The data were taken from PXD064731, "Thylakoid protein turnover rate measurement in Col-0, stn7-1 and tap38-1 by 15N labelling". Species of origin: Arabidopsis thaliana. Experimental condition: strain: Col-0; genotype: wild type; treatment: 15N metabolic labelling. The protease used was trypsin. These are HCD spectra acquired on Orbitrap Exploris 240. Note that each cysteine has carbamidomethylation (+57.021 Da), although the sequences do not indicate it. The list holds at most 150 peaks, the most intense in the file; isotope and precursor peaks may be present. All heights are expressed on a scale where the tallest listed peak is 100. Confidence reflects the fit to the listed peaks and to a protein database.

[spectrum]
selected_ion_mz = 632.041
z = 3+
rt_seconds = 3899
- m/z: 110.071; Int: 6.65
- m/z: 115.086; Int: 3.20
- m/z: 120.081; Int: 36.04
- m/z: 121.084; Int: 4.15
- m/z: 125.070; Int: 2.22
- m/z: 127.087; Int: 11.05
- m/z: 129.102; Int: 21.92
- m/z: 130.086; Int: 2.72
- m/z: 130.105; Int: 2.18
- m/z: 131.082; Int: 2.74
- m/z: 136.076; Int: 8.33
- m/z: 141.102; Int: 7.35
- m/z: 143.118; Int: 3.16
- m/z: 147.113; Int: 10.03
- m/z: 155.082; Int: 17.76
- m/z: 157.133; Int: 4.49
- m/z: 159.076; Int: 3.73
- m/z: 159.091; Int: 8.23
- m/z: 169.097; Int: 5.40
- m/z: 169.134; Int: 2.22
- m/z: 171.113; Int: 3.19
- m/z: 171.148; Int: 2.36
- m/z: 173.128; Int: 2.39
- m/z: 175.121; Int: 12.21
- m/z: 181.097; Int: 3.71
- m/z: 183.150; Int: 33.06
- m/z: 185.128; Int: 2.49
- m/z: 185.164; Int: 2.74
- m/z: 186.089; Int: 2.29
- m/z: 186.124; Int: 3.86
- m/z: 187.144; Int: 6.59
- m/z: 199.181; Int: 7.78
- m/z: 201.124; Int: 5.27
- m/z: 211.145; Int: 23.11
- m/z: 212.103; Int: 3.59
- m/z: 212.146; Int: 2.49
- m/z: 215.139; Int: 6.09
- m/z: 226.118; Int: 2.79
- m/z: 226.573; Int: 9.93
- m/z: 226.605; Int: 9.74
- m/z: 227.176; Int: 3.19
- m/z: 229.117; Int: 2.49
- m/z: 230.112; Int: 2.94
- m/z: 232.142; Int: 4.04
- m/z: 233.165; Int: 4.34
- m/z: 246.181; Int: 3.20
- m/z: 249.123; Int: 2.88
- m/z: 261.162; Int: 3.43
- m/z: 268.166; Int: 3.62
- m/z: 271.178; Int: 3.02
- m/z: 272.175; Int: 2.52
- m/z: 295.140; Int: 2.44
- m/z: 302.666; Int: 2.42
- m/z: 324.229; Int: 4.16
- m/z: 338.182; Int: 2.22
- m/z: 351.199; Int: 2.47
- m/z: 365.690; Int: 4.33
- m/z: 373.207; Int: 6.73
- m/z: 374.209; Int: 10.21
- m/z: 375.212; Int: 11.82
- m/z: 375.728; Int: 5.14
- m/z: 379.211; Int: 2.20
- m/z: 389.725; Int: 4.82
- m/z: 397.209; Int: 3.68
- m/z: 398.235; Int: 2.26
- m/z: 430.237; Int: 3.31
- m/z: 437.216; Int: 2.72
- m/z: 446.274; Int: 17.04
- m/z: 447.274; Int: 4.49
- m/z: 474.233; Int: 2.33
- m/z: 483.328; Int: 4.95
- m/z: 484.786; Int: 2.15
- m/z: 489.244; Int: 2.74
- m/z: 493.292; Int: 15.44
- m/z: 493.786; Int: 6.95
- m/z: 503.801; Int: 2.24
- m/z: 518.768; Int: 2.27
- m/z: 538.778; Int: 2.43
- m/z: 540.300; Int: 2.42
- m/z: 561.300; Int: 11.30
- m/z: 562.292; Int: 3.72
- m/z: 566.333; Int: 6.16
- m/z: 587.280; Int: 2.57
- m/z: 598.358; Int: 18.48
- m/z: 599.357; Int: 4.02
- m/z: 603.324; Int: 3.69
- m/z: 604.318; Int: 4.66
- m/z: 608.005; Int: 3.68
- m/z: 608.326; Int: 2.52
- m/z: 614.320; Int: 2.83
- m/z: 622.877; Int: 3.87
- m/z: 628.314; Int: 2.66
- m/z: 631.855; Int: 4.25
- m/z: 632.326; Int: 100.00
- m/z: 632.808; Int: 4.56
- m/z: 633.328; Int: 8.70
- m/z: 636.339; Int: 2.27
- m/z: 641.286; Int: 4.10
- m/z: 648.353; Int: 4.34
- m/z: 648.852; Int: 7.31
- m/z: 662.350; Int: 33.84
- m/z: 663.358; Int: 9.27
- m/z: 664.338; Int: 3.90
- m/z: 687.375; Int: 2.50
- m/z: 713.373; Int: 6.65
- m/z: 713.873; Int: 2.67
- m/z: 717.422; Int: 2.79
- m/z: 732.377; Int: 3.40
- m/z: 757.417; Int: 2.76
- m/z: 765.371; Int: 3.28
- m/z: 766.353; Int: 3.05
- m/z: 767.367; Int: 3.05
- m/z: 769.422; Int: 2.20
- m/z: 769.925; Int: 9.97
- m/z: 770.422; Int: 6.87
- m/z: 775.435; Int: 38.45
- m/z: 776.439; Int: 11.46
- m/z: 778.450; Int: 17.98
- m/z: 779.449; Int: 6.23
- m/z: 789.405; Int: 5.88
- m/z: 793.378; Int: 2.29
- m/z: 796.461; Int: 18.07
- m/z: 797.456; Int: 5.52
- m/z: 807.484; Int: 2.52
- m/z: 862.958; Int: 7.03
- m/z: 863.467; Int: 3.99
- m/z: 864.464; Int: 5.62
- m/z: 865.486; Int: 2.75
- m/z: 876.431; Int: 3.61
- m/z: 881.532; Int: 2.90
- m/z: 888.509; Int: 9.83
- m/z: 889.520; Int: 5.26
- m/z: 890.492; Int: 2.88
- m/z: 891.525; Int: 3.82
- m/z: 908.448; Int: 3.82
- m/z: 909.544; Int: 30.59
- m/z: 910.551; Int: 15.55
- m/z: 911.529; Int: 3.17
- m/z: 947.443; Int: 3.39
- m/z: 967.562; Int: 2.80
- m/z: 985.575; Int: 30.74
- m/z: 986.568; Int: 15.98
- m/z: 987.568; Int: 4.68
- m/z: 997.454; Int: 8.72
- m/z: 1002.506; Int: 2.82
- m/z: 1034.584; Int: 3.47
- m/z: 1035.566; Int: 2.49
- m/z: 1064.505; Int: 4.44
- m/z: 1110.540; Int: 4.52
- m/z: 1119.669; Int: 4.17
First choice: KGLLADPTLPLLTDSALR
P(correct): 99%
Modifications: none
Calculated mass: 1893.0935 Da
Stretches of unproven order: K1-G2, L3-A5, P7-T8, S15-L17
Ion assignments: 775.435 is y7, 662.350 is y6, 985.575 is y9, 909.544 is b9, 598.358 is b6, 796.461 is b8, 778.450 is b8-H2O, 446.274 is y4, 910.551 is b9 isotope, 493.292 is y9(2+), 175.121 is y1, 776.439 is y7 isotope, 561.300 is y5, 888.509 is y8, 663.358 is y6 isotope, 141.102 is b3-H2O(2+), 779.449 is b8-H2O isotope, 169.097 is b2-NH3, 889.520 is y8 isotope, 483.328 is b5, 389.725 is b8-H2O(2+), 447.274 is y4 isotope, 233.165 is b5-H2O(2+), 1119.669 is b11, 324.229 is LPL internal, 599.357 is b6 isotope, 186.124 is b2, 891.525 is b9-H2O, 397.209 is LADP internal, 271.178 is y2-NH3, 967.562 is y9-H2O, 757.417 is y7-H2O, 503.801 is b10(2+), 379.211 is y7-H2O(2+)